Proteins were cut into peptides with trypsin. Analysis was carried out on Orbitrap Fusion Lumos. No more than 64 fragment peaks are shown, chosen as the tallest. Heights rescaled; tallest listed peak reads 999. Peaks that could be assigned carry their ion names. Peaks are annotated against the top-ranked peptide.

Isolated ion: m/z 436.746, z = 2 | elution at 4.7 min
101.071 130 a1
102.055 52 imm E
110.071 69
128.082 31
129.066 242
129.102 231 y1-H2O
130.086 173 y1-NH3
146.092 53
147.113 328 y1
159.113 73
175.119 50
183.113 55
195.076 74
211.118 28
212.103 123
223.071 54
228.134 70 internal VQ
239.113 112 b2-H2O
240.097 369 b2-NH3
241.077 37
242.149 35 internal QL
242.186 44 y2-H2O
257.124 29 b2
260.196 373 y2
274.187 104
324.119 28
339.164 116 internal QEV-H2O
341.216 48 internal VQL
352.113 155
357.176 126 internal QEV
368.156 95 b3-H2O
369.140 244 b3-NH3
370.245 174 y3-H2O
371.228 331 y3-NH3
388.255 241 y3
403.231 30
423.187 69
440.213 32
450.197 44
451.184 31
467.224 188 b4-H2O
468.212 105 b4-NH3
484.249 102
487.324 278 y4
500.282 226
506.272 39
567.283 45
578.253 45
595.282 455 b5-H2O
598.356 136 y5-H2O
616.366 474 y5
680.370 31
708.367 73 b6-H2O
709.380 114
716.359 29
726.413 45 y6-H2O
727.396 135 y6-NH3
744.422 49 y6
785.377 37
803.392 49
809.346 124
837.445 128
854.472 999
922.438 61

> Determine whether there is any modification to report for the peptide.
No, there is none to report.

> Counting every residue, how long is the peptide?
7 residues.

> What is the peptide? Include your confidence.
QQEVQLK [confident]

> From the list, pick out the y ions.
y1, y2, y3, y4, y5 and y6.

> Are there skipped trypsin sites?
Missed cleavages: none.

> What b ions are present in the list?
b2.